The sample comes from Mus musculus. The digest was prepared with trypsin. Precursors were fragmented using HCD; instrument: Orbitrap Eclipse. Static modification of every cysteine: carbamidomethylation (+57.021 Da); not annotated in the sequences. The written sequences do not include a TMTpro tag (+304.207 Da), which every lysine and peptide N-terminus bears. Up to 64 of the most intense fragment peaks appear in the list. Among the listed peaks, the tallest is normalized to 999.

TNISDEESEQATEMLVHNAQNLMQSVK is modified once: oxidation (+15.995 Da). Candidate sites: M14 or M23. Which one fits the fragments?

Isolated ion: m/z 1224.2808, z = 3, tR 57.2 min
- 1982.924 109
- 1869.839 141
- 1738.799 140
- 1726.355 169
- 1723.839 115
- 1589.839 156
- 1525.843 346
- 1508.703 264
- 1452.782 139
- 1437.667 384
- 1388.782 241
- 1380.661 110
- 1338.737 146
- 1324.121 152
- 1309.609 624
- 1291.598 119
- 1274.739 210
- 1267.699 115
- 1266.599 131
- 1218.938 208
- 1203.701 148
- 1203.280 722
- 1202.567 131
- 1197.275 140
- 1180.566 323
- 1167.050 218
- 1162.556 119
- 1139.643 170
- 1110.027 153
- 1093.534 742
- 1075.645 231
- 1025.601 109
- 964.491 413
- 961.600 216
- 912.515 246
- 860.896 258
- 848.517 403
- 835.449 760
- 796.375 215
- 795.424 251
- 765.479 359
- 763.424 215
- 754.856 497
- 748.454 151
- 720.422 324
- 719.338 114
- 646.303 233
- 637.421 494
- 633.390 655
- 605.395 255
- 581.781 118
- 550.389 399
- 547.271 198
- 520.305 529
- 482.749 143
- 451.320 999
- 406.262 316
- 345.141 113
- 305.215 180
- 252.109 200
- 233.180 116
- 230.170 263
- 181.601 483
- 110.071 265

When tested against y11++ at 795.424, y5 at 912.515 and b18++ at 1167.050, the placement at M23 holds and the placement at M14 does not. Site = M23; peptide = TNISDEESEQATEMLVHNAQNLM(ox)QSVK.

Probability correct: 0.99
Fragment ions:
* 451.32 = y1
* 550.39 = y2
* 637.42 = y3
* 765.48 = y4
* 912.52 = y5
* 1025.60 = y6
* 1139.64 = y7
* 1267.70 = y8
* 1338.74 = y9
* 1452.78 = y10
* 1589.84 = y11
* 795.42 = y11++
* 406.26 = b1
* 520.31 = b2
* 633.39 = b3
* 720.42 = b4
* 835.45 = b5
* 964.49 = b6
* 1093.53 = b7
* 1180.57 = b8
* 1309.61 = b9
* 1437.67 = b10
* 1508.70 = b11
* 1738.80 = b13
* 1869.84 = b14
* 1982.92 = b15
* 1110.03 = b17++
* 1167.05 = b18++
* 1202.57 = b19++
* 1266.60 = b20++
* 748.45 = y4-NH3
* 848.52 = y5-CH4SO
* 961.60 = y6-CH4SO
* 1075.65 = y7-CH4SO
* 1203.70 = y8-CH4SO
* 1274.74 = y9-CH4SO
* 1388.78 = y10-CH4SO
* 1525.84 = y11-CH4SO
* 763.42 = y11-CH4SO++
* 1162.56 = b8-H2O
* 1291.60 = b9-H2O
* 605.40 = a3
* 252.11 = int HN
* 345.14 = int SEQ
* 110.07 = immonium H
* 305.22 = cleaved tag